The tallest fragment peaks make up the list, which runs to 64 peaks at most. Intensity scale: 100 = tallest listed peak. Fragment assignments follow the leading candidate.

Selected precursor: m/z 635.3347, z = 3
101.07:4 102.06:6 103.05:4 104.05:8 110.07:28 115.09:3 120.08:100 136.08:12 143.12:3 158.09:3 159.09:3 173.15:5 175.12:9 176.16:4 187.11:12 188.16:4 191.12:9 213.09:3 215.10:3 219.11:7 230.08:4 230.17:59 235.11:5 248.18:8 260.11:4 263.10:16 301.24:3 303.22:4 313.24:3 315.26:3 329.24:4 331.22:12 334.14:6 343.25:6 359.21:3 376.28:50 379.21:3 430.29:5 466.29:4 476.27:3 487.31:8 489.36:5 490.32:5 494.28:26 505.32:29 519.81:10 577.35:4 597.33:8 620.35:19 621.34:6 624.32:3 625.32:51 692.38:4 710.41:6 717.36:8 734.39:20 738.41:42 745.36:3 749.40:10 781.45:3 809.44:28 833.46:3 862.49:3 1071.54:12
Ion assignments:
y1 376.28
y2 505.32
y3 620.35
y4 734.39
y5 833.46
b1 331.22
b2 494.28
b3 625.32
b4 738.41
b5 809.44
b7 1071.54
y2-H2O 487.31
y4-NH3 717.36
b2-H2O 476.27
a1 303.22
a2 466.29
a3 597.33
a4 710.41
a5 781.45
int. DV-CO 187.11
int. AF-CO 191.12
int. DV 215.10
int. AF 219.11
int. ND 230.08
int. FD-CO 235.11
int. FD 263.10
int. AFD 334.14
imm(E) 102.06
imm(M) 104.05
imm(F) 120.08
imm(Y) 136.08
cleaved tag 230.17
Sequence: [TMT6plex]-TYMLAFDVNDEK[TMT6plex], almost certain
PTMs: a TMT 6/10/11-plex tag on the N-terminus and a TMT 6/10/11-plex tag on K12
Elemental formula: C80[13C]8H136N16[15N]2O26S
Monoisotopic mass: 1902.9803 Da
Explained intensity: 78%
Protein match: Alpha-1-acid glycoprotein 1 (ORM1, P02763)
Protein positions: 127-138
Taxon: Homo sapiens
Precursor neutral mass: 1902.982 Da

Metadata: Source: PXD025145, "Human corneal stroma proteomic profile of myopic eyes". The sample originates from Homo sapiens. The sample: run type: fraction series; material: corneal stroma tissue (surgical lenticule); clinical group: myopia; tmt channels: low myopia (3 pools) and high myopia (3 pools); fraction: fraction 8. Digestion protease: trypsin. Instrument: Q Exactive; fragmentation: HCD.